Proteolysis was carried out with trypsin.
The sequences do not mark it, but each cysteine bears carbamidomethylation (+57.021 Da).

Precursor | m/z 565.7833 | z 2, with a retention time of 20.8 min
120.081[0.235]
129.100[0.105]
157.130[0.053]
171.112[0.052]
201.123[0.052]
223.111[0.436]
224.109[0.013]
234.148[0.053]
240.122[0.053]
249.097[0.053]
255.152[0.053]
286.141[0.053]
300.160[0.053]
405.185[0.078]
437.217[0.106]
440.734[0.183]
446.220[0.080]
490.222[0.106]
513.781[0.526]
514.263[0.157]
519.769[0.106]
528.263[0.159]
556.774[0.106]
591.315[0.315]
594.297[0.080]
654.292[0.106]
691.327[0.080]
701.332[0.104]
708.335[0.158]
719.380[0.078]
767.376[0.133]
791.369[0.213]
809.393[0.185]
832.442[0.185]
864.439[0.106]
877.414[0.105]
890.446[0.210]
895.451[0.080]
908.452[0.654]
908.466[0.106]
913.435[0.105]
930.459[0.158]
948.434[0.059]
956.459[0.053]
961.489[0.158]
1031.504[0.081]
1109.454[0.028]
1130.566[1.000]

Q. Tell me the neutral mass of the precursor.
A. 1129.552 Da = 2 × (m/z − 1.00728).

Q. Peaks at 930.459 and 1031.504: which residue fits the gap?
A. Gap of 101.045 observed, consistent with residue mass 101.048 for threonine (T).

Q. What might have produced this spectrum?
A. VTQQHNTVFG 0.99

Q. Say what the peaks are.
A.
223.111,y2
930.459,y8
1031.504,y9
201.123,b2
594.297,b5
708.335,b6
809.393,b7
908.452,b8
528.263,b9²⁺
691.327,b6-NH3
791.369,b7-H2O
890.446,b8-H2O
446.220,b8-NH3²⁺
556.774,parent-H2O²⁺
1130.566,parent
120.081,immonium F

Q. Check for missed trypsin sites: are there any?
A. Missed sites: 0.